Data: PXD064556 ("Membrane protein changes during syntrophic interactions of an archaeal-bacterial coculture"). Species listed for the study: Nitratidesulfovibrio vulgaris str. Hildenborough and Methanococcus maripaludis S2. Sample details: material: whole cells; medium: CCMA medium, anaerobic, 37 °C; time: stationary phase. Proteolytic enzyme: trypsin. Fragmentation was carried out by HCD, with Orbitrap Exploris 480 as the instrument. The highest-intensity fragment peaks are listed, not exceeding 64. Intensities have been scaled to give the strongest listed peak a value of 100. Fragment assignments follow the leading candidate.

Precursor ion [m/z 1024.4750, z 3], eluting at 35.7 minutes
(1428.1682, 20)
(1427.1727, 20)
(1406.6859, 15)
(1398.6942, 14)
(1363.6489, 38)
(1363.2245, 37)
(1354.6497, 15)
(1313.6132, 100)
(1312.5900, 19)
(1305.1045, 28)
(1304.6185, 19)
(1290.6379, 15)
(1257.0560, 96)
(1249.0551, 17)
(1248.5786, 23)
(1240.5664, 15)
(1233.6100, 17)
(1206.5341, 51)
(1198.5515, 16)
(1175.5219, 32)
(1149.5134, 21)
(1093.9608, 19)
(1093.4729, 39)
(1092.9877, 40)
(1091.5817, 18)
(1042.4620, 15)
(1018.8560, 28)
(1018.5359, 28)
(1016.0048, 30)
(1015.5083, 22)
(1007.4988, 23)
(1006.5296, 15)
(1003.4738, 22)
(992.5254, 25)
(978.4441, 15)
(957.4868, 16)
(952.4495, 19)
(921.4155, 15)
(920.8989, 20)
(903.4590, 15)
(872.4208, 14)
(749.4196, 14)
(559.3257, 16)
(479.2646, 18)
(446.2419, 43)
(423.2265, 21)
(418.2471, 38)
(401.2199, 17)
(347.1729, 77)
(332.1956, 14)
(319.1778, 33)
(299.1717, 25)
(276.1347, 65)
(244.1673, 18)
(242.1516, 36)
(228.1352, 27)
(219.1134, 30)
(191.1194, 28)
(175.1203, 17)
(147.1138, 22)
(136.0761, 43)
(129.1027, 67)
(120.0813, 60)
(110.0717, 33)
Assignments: 110.07 immonium H | 120.08 immonium F | 129.10 y1-H2O+ | 136.08 immonium Y | 147.11 y1+ | 191.12 a2+ | 219.11 b2+ | 228.14 internal NL | 276.13 b3+ | 299.17 internal AGAV | 319.18 a4+ | 332.20 y3+ | 347.17 b4+ | 418.25 a5+ | 446.24 b5+ | 479.26 y4+ | 559.33 b6+ | 872.42 y7+ | 920.90 y15++ | 1003.47 y8+ | 1042.46 y17++ | 1092.99 y18++ | 1149.51 y19++ | 1175.52 y10+ | 1206.53 y20++ | 1257.06 y21++ | 1304.62 y22-H2O++ | 1305.10 y22-NH3++ | 1312.59 y11+ | 1313.61 y22++ | 1354.65 y23-NH3++ | 1427.17 y25++
Candidates:
1. FAGAVLTNLTQDHLDYHGDMETYFNAK (strong, 90%)
Chemical formula: C137H199N35O44S
Theoretical neutral mass: 3070.4131 Da
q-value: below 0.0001
Neutral mass: 3070.403 Da
Residues whose order the peaks leave open: F1-A2, Q11-D12, H13-Y16, G18-D19, E21-Y23, N25-A26